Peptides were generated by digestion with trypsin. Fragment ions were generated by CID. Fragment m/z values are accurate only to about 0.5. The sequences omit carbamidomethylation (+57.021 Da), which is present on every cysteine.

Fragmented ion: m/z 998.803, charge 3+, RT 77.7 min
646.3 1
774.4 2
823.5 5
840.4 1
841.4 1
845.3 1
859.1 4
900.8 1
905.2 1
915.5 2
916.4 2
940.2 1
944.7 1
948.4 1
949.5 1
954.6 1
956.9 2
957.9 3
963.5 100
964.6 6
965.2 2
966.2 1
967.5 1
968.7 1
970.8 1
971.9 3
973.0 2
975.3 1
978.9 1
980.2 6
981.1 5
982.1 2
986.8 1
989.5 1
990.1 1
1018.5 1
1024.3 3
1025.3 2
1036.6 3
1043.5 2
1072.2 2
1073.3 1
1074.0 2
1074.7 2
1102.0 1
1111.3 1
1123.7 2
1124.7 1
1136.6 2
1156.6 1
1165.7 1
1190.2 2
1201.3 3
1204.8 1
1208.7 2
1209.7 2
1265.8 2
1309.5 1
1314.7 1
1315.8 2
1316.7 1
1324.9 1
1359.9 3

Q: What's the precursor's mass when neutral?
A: 2993.387 Da, which is the difference m/z − 1.00728 multiplied by 3.

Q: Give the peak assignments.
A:
mz,ion
1315.8,y13
823.5,y16(2+)
859.1,y17(2+)
915.5,y18(2+)
980.2,y19(2+)
1136.6,y22(2+)
1201.3,y23(2+)
1359.9,y26(2+)
1316.7,y13 13C

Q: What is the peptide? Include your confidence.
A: EFSTEEEAIELANDTHYGLAGAVISGDR
Match confidence: 99%